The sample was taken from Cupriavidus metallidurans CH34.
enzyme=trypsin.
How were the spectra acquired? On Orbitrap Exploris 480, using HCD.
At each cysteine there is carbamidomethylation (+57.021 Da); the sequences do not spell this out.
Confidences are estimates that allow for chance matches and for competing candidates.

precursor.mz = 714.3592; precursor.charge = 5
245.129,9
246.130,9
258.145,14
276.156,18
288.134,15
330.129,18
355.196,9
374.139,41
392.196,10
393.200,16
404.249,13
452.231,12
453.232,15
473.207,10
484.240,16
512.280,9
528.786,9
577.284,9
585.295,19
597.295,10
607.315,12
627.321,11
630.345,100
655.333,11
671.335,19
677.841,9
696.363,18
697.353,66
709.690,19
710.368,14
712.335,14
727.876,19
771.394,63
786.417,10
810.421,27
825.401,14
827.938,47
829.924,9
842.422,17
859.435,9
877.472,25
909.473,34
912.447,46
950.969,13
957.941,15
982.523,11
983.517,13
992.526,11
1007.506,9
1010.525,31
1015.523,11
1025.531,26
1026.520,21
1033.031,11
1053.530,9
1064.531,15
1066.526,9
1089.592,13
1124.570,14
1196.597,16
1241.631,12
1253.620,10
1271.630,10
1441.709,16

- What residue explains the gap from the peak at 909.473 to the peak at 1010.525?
  The difference is 101.052, which corresponds to threonine (T), residue mass 101.048.

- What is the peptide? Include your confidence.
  {"AEEVRPQVTWGTSPEM(+15.99)VISIEDRVPDPEKEK": 0.99}

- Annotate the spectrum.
  276.16 y2+, 404.25 y3+, 630.35 y5+, 842.42 y7+, 671.34 y11++, 727.88 y12++, 771.39 y13++, 827.94 y14++, 877.47 y15++, 1015.52 y17++, 709.69 y18+++, 330.13 b3+, 585.30 b5+, 810.42 b7+, 909.47 b8+, 1010.53 b9+, 1196.60 b10+, 1253.62 b11+, 627.32 b11++, 677.84 b12++, 1441.71 b13+, 258.15 y2-H2O+, 825.40 y7-NH3+, 992.53 b9-H2O+, 982.52 a9+, 288.13 int(TW), 355.20 int(PEK), 374.14 int(PEM(+15.99)), 473.21 int(PEM(+15.99)V), 484.24 int(PEKE)

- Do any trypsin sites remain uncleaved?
  Yes: after R23 and K29 (2 in all).

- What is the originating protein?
  3-isopropylmalate dehydratase large subunit (leuC, Q1LKH4), residues 281 to 311.

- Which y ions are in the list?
  y2, y3, y5, y7, y11, y12, y13, y14, y15, y17 and y18.